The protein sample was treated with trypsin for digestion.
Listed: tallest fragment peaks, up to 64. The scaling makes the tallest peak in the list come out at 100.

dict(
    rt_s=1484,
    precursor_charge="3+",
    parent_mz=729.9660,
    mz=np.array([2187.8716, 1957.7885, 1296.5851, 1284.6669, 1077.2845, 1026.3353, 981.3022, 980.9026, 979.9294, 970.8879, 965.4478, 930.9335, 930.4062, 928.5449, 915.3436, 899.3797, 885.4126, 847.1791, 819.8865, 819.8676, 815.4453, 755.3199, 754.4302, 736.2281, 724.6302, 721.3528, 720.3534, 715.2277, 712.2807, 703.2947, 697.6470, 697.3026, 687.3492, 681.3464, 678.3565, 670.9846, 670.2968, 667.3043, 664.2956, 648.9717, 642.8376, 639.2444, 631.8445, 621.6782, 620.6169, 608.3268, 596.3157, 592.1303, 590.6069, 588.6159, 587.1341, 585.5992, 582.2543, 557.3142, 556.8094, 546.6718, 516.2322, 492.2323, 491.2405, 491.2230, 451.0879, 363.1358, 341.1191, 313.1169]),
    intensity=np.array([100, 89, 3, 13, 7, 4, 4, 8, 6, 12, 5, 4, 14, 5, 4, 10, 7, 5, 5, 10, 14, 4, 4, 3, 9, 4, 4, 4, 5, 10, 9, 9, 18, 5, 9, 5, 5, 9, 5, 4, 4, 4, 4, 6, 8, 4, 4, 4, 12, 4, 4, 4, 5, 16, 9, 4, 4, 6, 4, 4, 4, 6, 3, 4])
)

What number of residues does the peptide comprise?
Length: 19 residues.

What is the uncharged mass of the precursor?
Take the m/z, subtract 1.00728, multiply what remains by 3, and you get 2186.876 Da.

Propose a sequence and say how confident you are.
TEC(+57.02)C(+57.02)S(+79.97)DAGDSPLKPVSC(+57.02)PK 98%

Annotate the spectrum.
363.1358 -> a3, 491.2230 -> y4, 556.8094 -> y10++, 642.8376 -> y12++, 678.3565 -> y13++, 687.3492 -> y6, 697.3026 -> prec-H3PO4+++, 815.4453 -> y7, 899.3797 -> y16++, 928.5449 -> y8, 930.4062 -> y17-H3PO4++, 970.8879 -> y17-NH3++, 1284.6669 -> y12, 1957.7885 -> y17, 2187.8716 -> prec

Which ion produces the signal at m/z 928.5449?
m/z 928.5449 is y8: the last 8 residues (LKPVSCPK), charge 1+.